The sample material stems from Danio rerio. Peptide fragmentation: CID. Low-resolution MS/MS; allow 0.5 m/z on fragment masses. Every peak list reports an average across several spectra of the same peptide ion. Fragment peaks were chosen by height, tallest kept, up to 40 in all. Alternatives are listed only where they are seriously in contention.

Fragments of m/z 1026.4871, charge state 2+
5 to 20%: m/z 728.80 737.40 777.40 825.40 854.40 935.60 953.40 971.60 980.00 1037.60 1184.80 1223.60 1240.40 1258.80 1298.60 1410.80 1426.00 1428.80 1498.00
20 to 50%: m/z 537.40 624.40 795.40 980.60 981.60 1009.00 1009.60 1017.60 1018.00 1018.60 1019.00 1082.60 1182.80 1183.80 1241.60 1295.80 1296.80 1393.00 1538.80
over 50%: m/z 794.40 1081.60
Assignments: {"537.40": "y4", "624.40": "y5 +S", "737.40": "y6 +L", "794.40": "y7 +G", "980.60": "y8 +W", "1081.60": "y9 +T", "1182.80": "y10 +T", "1295.80": "y11 +L", "1538.80": "y13 +NE", "971.60": "b9", "1258.80": "b11 +TW", "1428.80": "b13 +GL", "777.40": "y7-NH3", "1241.60": "b11-NH3", "1298.60": "b12-NH3", "1410.80": "b13-H2O", "1017.60": "prec-H2O^2+", "795.40": "y7 iso1", "981.60": "y8 iso1", "1082.60": "y9 iso1", "1183.80": "y10 iso1"}
Proposed peptide: NGDVQNELTTWGLSFENK
P(correct): 0.99
Matched intensity: 62%; Cleavages seen: 9 of 17; Source protein: Piwi-like protein 1 (piwil1, Q8UVX0); Position in protein: 428-445; Order taken from the database: N1-Q5, N6-E7, F15-K18